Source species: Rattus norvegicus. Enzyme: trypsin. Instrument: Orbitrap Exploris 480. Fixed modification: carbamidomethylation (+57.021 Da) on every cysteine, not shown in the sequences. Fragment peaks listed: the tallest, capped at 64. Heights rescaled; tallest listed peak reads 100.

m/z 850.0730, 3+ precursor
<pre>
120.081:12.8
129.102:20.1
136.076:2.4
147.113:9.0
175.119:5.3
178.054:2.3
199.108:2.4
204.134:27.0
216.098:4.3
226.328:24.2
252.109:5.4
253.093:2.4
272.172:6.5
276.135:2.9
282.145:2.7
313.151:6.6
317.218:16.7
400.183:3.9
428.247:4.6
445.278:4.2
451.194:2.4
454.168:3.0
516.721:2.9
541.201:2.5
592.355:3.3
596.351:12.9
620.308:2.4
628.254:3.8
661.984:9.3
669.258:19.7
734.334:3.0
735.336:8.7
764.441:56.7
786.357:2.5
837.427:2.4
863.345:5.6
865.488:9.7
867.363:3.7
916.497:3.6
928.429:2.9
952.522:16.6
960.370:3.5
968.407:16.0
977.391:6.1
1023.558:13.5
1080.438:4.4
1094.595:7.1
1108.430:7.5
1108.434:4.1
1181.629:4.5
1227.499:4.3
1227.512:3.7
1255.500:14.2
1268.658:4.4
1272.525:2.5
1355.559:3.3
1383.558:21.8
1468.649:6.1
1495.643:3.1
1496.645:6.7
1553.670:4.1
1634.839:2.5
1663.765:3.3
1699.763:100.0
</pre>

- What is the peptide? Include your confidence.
  NHDSSQPTTPSQSSAASTPAPNLPR (confident, 99%)

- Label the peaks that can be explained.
  175.119 y1, 272.172 y2, 596.351 y5, 764.441 y7, 865.488 y8, 952.522 y9, 1023.558 y10, 1094.595 y11, 1181.629 y12, 1268.658 y13, 252.109 b2, 454.168 b4, 541.201 b5, 669.258 b6, 867.363 b8, 968.407 b9, 313.151 int(SQP), 400.183 int(SSQP)
Further peaks fit a co-eluting peptide: QSSSSRDDNMFQIGK [z=2] - 147.113 y1, 204.134 y2, 216.098 b2, 317.218 y3, 445.278 y4, 837.427 y7, 863.345 b8, 977.391 b9, 1108.434 b10, 1255.500 b11, 1383.558 b12, 1496.645 b13, 1553.670 b14